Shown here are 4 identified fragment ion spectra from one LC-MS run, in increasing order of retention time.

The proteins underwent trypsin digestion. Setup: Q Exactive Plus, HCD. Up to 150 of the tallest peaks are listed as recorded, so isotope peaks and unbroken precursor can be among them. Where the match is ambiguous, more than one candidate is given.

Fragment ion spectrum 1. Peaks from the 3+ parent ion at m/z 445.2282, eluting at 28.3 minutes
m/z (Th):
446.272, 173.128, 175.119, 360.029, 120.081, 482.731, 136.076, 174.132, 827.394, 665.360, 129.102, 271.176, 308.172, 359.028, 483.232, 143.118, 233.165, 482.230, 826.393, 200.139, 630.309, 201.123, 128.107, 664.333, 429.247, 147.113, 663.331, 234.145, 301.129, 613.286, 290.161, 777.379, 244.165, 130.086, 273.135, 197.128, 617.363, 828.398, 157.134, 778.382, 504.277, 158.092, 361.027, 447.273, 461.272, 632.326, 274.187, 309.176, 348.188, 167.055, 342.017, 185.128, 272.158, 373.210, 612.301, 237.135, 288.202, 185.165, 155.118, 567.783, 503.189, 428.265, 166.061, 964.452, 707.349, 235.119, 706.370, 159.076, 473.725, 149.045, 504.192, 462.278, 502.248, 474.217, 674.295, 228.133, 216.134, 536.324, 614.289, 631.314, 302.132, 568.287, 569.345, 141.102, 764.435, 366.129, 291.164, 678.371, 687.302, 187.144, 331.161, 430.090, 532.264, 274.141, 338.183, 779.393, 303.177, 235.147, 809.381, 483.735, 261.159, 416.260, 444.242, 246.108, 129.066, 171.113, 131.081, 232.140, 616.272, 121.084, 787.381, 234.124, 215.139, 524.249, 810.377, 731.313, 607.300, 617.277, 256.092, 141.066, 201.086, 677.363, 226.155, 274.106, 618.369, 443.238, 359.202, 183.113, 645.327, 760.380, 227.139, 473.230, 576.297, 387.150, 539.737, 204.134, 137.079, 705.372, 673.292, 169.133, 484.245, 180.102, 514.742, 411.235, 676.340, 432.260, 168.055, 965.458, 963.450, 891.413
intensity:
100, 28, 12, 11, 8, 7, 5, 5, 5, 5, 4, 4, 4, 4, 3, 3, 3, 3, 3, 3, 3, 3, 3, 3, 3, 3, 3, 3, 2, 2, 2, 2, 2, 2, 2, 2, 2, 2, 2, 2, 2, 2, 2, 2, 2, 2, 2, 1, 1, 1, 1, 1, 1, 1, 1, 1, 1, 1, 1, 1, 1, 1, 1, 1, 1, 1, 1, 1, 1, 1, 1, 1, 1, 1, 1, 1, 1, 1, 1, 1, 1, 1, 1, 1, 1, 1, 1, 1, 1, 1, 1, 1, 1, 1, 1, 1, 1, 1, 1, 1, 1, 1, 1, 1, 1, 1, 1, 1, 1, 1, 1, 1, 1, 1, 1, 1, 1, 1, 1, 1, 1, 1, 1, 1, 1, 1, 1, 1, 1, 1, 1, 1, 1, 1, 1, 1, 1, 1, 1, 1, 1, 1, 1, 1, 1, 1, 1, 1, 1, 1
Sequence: SIAVHYSDLNSK (very high)
Calculated mass: 1332.6674 Da
Cleavages seen: 10 of 11
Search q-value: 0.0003
Assignments: y_1-H2O 129.102, y_1-NH3 130.086, immonium Y 136.076, immonium Y iso1 137.079, y_1 147.113, a_2 173.128, a_2 iso1 174.132, b_2-H2O 183.113, b_2 201.123, y_2-H2O 216.134, y_2 234.145, y_2 iso1 235.147, a_3 244.165, b_3 272.158, int(AVH) 308.172, int(AVH) iso1 309.176, y_3-NH3 331.161, y_3 348.188, int(YSD) 366.129, y_4 461.272, y_4 iso1 462.278, y_8++ 482.230, int(HYSD) 503.189, y_5 576.297, y_6 663.331, y_7 826.393, y_8 963.450

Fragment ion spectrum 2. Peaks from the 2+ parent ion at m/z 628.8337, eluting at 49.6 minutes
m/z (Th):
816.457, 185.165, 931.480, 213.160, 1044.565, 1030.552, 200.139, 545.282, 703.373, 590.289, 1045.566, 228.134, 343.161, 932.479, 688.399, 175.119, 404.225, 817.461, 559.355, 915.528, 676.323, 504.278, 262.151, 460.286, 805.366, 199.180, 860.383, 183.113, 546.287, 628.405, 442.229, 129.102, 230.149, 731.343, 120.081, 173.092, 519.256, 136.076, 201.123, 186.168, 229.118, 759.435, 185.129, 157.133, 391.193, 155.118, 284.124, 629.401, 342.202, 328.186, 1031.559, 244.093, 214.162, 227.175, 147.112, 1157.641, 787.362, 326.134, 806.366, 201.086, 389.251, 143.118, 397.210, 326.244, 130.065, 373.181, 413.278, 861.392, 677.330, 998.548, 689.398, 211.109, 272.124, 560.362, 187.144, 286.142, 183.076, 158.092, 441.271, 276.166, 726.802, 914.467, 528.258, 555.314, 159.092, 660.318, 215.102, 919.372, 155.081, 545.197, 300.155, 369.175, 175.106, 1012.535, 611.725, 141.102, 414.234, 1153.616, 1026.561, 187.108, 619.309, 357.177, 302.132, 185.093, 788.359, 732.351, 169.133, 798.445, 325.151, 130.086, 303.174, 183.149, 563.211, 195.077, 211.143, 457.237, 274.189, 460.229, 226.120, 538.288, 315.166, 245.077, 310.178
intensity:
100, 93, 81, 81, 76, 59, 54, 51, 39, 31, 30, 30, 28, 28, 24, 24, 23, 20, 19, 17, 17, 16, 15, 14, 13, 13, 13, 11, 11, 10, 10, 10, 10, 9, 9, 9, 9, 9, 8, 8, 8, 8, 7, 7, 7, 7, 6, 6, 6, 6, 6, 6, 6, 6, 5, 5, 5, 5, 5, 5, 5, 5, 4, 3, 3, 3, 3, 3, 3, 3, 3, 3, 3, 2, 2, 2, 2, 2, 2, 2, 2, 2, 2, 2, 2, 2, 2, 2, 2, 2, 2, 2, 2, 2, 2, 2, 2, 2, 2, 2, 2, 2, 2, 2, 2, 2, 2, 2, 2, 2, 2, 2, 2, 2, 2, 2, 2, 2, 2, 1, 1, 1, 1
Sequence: VLIAEADPWSR (very high)
Calculated mass: 1255.6561 Da
Cleavages seen: 7 of 10
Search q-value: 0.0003
Assignments: y_1-NH3 158.092, immonium W 159.092, y_1 175.119, a_2 185.165, a_2 iso1 186.168, b_2 213.160, b_2 iso1 214.162, y_2 262.151, int(AEA) 272.124, int(ADP) 284.124, b_3 326.244, y_4-NH3 528.258, y_4 545.282, y_4 iso1 546.287, y_6 731.343, y_6 iso1 732.351, y_7 860.383, y_7 iso1 861.392

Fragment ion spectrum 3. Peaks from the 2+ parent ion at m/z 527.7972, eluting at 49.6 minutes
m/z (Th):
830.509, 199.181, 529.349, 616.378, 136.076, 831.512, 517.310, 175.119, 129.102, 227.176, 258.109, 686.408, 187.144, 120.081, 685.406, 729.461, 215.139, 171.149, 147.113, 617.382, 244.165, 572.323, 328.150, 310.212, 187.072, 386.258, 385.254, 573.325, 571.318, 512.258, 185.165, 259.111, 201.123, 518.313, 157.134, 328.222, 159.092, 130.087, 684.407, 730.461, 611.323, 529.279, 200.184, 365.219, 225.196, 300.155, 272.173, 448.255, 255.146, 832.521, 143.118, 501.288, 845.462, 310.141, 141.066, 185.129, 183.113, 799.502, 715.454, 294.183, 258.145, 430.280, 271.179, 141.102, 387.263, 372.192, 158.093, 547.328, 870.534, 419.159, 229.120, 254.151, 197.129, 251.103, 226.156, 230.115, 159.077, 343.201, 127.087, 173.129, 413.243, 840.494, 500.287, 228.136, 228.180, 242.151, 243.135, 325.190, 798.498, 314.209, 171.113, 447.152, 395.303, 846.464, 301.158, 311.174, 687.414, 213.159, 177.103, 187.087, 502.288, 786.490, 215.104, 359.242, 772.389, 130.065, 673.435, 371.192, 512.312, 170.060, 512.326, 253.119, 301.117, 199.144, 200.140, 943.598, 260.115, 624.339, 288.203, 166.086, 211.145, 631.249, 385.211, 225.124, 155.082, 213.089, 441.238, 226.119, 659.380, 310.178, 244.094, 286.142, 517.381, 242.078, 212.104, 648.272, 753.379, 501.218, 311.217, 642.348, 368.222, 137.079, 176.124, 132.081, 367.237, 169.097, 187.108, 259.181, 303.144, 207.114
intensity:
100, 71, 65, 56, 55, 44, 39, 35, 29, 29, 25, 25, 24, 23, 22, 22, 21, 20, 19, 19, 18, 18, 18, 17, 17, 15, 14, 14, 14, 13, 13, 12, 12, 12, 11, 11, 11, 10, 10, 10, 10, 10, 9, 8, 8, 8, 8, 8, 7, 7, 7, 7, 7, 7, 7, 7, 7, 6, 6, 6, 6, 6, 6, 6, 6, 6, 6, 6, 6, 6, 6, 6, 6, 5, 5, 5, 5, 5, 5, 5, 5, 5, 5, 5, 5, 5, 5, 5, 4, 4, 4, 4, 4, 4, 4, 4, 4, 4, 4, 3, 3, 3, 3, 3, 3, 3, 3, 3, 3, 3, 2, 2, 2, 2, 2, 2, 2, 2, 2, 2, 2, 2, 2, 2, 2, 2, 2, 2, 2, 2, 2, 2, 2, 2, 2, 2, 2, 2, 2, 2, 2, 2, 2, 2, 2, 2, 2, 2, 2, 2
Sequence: ADALLADLPR (high)
Calculated mass: 1053.5819 Da
Cleavages seen: 8 of 9
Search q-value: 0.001
Assignments: y_1-NH3 158.093, a_2 159.077, y_1 175.119, y_1 iso1 176.124, b_2 187.072, a_3 230.115, y_2-NH3 255.146, b_3 258.109, y_2 272.173, a_4 343.201, b_4 371.192, y_3 385.254, y_4 500.287, y_5 571.318, y_6 684.407

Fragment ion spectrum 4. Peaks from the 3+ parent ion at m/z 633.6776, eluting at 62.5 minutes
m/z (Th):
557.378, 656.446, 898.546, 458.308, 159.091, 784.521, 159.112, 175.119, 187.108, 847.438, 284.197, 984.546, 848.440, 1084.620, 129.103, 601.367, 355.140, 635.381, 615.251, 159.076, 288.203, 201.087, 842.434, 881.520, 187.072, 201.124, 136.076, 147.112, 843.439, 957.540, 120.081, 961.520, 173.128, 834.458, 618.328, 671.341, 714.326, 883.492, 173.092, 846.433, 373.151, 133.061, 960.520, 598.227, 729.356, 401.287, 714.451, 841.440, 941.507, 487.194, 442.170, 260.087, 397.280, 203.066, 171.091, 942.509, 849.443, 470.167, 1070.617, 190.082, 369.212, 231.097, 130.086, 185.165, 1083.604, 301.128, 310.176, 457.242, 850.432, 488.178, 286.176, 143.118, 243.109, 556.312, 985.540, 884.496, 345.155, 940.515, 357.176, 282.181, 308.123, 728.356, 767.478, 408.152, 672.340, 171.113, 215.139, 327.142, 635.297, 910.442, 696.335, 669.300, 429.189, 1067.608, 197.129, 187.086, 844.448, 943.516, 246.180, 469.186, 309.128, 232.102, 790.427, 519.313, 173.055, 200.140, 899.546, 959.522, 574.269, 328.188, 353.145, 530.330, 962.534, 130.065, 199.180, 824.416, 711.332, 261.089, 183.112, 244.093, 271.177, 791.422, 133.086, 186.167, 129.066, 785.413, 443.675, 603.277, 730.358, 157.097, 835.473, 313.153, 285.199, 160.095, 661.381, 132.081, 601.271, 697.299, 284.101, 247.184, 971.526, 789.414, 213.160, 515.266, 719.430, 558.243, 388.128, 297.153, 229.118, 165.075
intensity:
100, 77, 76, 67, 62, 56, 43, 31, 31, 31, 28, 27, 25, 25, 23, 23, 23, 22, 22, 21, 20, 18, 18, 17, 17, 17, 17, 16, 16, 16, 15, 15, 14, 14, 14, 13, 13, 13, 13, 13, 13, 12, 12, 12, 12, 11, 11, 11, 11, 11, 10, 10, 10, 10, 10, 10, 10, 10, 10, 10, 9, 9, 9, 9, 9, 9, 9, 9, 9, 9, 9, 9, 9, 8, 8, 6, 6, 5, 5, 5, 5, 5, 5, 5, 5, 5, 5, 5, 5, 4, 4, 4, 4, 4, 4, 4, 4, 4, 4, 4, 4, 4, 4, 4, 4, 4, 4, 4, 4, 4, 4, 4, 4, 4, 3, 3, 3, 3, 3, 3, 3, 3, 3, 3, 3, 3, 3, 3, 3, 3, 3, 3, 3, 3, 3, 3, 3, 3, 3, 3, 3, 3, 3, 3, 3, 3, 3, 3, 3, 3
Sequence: AKDNELGLVLGEDWIVK (high)
Calculated mass: 1898.0149 Da
Cleavages seen: 10 of 16
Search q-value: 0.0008
Assignments: y_1-H2O 129.103, y_1-NH3 130.086, y_1 147.112, immonium W 159.091, immonium W iso1 160.095, b_2-NH3 183.112, b_2 200.140, y_2 246.180, b_3-H2O 297.153, b_5 558.243, b_6 671.341, b_6 iso1 672.340, b_7-NH3 711.332, b_7 728.356, y_6 789.414, b_8-NH3 824.416, b_8 841.440, y_7 846.433, b_9 940.515, y_8-H2O 941.507, y_8-H2O iso1 942.509, y_8-H2O iso2 943.516, y_8 959.522